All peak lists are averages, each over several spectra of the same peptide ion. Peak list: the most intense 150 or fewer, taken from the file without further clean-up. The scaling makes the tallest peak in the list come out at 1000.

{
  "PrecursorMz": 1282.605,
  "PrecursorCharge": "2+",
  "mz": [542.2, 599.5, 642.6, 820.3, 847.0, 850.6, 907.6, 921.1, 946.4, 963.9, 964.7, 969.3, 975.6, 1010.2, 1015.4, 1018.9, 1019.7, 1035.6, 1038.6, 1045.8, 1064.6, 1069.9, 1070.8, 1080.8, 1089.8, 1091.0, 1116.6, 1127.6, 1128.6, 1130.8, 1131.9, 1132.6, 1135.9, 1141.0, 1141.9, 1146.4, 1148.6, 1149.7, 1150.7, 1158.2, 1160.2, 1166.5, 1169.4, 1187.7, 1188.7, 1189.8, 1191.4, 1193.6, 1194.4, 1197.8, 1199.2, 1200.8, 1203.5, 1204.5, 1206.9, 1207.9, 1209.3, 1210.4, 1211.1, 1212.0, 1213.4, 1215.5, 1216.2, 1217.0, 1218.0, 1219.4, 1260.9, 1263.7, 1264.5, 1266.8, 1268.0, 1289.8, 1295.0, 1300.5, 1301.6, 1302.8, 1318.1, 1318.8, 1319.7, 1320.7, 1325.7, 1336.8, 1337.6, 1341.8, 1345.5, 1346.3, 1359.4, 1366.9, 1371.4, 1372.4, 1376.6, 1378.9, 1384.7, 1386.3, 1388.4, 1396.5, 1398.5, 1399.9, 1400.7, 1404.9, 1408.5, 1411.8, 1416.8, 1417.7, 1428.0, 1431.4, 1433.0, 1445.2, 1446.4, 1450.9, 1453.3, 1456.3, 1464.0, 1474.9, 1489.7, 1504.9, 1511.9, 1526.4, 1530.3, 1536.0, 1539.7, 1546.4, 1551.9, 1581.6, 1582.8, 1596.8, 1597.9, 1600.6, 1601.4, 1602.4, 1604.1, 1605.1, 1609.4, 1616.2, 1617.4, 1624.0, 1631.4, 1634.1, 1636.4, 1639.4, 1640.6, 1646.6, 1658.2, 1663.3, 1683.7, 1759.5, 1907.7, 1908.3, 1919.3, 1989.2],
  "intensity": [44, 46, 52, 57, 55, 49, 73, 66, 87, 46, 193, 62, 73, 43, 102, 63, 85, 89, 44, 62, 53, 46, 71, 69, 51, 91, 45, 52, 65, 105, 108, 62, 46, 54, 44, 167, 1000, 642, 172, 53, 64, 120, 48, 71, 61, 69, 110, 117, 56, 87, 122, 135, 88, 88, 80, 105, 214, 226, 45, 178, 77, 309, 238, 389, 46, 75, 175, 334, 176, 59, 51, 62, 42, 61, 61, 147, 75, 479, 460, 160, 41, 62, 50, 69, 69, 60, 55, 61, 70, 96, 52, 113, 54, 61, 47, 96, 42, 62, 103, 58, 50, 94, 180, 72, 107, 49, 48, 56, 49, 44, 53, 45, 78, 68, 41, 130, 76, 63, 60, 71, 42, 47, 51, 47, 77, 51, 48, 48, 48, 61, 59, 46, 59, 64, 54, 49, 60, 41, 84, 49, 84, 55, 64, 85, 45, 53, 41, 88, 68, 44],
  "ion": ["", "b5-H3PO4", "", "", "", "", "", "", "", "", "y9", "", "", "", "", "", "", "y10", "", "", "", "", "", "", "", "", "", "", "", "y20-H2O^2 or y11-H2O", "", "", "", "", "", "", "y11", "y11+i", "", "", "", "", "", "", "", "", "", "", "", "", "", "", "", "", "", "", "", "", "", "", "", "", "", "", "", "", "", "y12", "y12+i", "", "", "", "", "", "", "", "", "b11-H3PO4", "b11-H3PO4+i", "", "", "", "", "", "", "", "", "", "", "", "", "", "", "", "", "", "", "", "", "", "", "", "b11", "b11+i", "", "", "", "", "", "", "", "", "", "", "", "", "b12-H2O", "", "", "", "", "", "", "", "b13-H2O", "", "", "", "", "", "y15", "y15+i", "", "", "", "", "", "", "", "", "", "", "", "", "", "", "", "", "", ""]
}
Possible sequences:
  (ac)-MISRS(ph)YTNLLDLASGNFPVMGR, very weak, 35%
  (ac)-MIS(ph)RSYTNLLDLASGNFPVMGR, very weak, 30%
  (ac)-MISRSYT(ph)NLLDLASGNFPVMGR, very weak, 30%
Same sequence; the site is what is uncertain.

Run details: The analysed material came from Arabidopsis thaliana. Dissociation method: CID. Fragment m/z values are accurate only to about 0.5.